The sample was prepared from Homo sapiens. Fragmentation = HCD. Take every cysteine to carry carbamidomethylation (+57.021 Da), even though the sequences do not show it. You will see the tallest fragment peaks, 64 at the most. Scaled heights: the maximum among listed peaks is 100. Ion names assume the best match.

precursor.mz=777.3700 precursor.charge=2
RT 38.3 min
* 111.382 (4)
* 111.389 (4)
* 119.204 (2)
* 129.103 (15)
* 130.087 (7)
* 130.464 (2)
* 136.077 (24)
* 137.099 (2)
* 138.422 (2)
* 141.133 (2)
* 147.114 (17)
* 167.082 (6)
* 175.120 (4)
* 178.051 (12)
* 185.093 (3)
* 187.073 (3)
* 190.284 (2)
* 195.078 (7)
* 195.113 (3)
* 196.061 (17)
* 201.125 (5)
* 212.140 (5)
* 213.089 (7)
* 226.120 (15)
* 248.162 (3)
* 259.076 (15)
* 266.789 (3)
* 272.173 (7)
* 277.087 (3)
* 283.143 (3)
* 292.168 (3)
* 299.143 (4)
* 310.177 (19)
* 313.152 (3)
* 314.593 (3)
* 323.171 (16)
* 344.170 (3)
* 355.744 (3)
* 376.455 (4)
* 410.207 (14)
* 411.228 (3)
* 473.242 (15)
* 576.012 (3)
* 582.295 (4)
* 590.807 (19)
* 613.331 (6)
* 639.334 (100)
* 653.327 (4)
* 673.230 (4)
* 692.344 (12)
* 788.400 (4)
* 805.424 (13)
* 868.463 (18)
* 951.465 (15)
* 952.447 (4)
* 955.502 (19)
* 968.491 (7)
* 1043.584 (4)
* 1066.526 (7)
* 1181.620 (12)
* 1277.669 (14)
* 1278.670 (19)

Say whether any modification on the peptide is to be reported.
Yes, report oxidation on M2.

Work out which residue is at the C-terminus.
Residue: lysine (K).

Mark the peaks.
* 147.114 = y1 +K
* 310.177 = y2 +Y
* 473.242 = y3 +Y
* 868.463 = y7
* 955.502 = y8 +S
* 590.807 = y10²⁺ +PQ
* 1277.669 = y11 +P
* 639.334 = y11²⁺
* 277.087 = b2 +EM(ox)
* 129.103 = y1-H2O
* 130.087 = y1-NH3
* 292.168 = y2-H2O
* 1066.526 = y9-NH3
* 582.295 = y10-NH3²⁺
* 213.089 = b2-CH4SO
* 259.076 = b2-H2O
* 167.082 = SP-H2O internal
* 185.093 = SP internal
* 195.113 = PP internal
* 226.120 = PQ internal
* 283.143 = PAN internal
* 313.152 = PQS internal
* 323.171 = PPQ internal
* 410.207 = PPQS internal
* 136.077 = immonium Y
* 1278.670 = y11 iso1

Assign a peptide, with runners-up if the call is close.
EM(ox)PPQSPANIYYK
Assignment confidence: 0.99
Alternatives: none

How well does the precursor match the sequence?
Calculated m/z 777.3689 implies an error of +1.5 ppm.

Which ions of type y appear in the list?
y1, y2, y3, y7, y8, y10 and y11.

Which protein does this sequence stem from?
Ephrin-B1 (EFNB1, P98172), residues 333 to 345; the same sequence is also encoded elsewhere (other genes: 1).

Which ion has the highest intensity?
It is y11²⁺ at m/z 639.334: the last 11 residues (PPQSPANIYYK), charge 2+.